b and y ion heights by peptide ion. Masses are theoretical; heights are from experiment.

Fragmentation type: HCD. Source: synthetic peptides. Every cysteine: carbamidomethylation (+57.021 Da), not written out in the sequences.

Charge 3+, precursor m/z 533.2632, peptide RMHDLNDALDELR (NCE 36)
175.119 32 = y1
213.108 21 = b3++
270.621 100 = b4++
288.149 18 = b2
288.203 40 = y2
327.163 13 = b5++
384.185 17 = b6++
417.246 32 = y3
425.208 20 = b3
441.698 71 = b7++
477.217 4 = b8++
532.273 63 = y4
540.235 78 = b4
645.357 56 = y5
653.319 12 = b5
716.394 36 = y6
767.362 10 = b6
831.421 21 = y7
882.389 18 = b7
945.464 15 = y8
953.426 5 = b8
1058.548 4 = y9

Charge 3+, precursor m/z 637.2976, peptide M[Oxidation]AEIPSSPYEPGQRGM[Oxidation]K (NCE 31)
147.113 3 = y1
219.080 93 = b2
348.122 100 = b3
351.170 3 = y3
395.205 23 = y7++
459.727 3 = y8++
461.206 17 = b4
507.271 2 = y4
541.258 3 = y9++
589.785 33 = y10++
633.301 24 = y11++
635.329 1 = y5
676.817 10 = y12++
692.351 5 = y6
725.343 98 = y13++
732.323 4 = b7
781.885 14 = y14++
789.404 79 = y7
846.406 2 = y15++
881.925 1 = y16++
918.446 14 = y8
1081.510 6 = y9
1178.562 20 = y10
1265.594 3 = y11
1352.626 4 = y12
1449.679 3 = y13

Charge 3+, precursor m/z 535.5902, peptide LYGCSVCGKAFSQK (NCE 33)
147.113 13 = y1
275.171 4 = y2
277.155 13 = b2
334.176 3 = b3
362.203 13 = y3
463.232 11 = y8++
509.272 10 = y4
512.766 9 = y9++
556.282 20 = y10++
580.309 14 = y5
636.297 18 = y11++
664.808 100 = y12++
665.800 20 = b12++
708.404 3 = y6
746.340 43 = y13++
765.425 21 = y7
925.456 37 = y8
1024.524 11 = y9
1111.556 16 = y10

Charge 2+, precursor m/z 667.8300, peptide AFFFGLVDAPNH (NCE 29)
156.077 19 = y1
219.113 100 = b2
270.120 6 = y2
366.181 62 = b3
367.172 100 = y3
383.198 1 = y7++
438.210 43 = y4
485.243 8 = y9++
513.250 2 = b4
553.237 39 = y5
558.777 5 = y10++
570.271 5 = b5
652.305 39 = y6
683.355 6 = b6
765.389 13 = y7
822.410 59 = y8
969.479 36 = y9
1116.547 16 = y10

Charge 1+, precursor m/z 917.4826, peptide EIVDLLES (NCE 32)
235.092 4 = y2
243.134 70 = b2
342.202 33 = b3
348.177 4 = y3
457.229 100 = b4
461.261 2 = y4
570.313 60 = b5
683.397 9 = b6
812.440 3 = b7

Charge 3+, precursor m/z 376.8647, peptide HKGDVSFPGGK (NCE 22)
147.113 2 = y1
179.608 35 = y4++
204.134 5 = y2
219.608 11 = b4++
253.142 7 = y5++
261.156 11 = y3
266.161 2 = b2
269.143 8 = b5++
296.658 2 = y6++
312.659 6 = b6++
358.208 100 = y4
386.193 13 = b7++
438.210 8 = b4
505.277 14 = y5
537.278 5 = b5
592.309 12 = y6
624.310 10 = b6
691.377 1 = y7
771.378 6 = b7

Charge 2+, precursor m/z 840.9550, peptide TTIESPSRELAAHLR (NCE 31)
175.119 45 = y1
203.103 6 = b2
288.203 8 = y2
425.262 4 = y3
483.286 4 = y8++
496.299 4 = y4
567.336 4 = y5
575.328 4 = y10++
618.844 100 = y11++
680.420 9 = y6
683.365 11 = y12++
697.357 8 = b13++
753.899 8 = b14++
790.431 4 = y14++
1001.490 8 = b9
1185.611 6 = b11
1256.648 19 = b12
1393.707 6 = b13
1478.807 9 = y13
1506.791 13 = b14

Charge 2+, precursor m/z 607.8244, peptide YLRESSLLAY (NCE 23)
182.081 71 = y1
253.118 100 = y2
277.155 2 = b2
366.202 10 = y3
425.227 12 = b7++
433.256 5 = b3
479.286 1 = y4
481.769 59 = b8++
517.287 69 = b9++
562.298 1 = b4
649.330 2 = b5
736.362 4 = b6
849.446 36 = b7
938.494 2 = y8
962.531 77 = b8
1033.568 43 = b9

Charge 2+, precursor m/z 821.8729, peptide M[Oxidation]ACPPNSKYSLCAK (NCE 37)
147.113 44 = y1
218.150 33 = y2
219.080 54 = b2
378.181 43 = y3
379.110 100 = b3
578.297 29 = y5
584.295 25 = y10++
632.821 53 = y11++
741.360 28 = y6
869.455 24 = y7
956.487 40 = y8
1070.530 22 = y9
1167.583 59 = y10
1264.635 100 = y11

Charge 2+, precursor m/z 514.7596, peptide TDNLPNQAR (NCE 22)
175.119 2 = y1
217.082 8 = b2
246.156 3 = y2
293.159 2 = y5++
331.125 26 = b3
406.722 6 = y7++
444.209 27 = b4
464.236 1 = y8++
488.258 3 = y4
585.310 100 = y5
698.394 6 = y6
812.437 10 = y7

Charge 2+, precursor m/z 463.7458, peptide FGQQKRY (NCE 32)
182.081 7 = y1
205.097 19 = b2
333.156 13 = b3
338.182 30 = y2
373.209 10 = b6++
390.212 100 = y6++
466.277 36 = y3
594.336 72 = y4
722.394 38 = y5
779.416 94 = y6

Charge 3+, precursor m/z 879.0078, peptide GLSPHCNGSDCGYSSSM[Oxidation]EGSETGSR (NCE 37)
171.113 17 = b2
175.119 25 = y1
258.145 8 = b3
262.151 7 = y2
319.172 27 = y3
420.220 41 = y4
492.257 10 = b5
549.263 16 = y5
636.295 21 = y6
693.316 100 = y7
766.330 5 = b7
822.359 74 = y8
823.352 28 = b8
969.394 8 = y9
1025.411 17 = b10
1056.426 15 = y10
1143.458 22 = y11
1185.441 9 = b11
1230.490 22 = y12
1242.463 21 = b12
1405.526 4 = b13
1450.575 4 = y14

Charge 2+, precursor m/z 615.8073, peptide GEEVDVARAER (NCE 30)
175.119 68 = y1
187.071 24 = b2
304.162 2 = y2
316.114 26 = b3
351.206 100 = y6++
375.199 6 = y3
408.720 7 = y7++
415.182 3 = b4
458.254 33 = y8++
522.775 49 = y9++
530.209 7 = b5
587.297 3 = y10++
701.405 6 = y6
816.432 6 = y7
856.416 5 = b8
927.453 2 = b9
1056.496 45 = b10